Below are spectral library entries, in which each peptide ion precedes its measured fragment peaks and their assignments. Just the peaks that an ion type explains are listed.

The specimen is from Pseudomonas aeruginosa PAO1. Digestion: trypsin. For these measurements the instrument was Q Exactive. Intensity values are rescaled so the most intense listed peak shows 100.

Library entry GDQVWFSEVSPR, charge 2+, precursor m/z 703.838
173.055: 12% "b2"
175.119: 7% "y1"
187.108: 7% "VS internal"
255.146: 11% "y2-NH3"
272.169: 15% "y2"
286.152: 11% "VW internal"
301.114: 55% "b3"
359.202: 12% "y3"
674.344: 29% "y6"
821.411: 65% "y7"
1007.490: 100% "y8"
Posterior probability: 0.99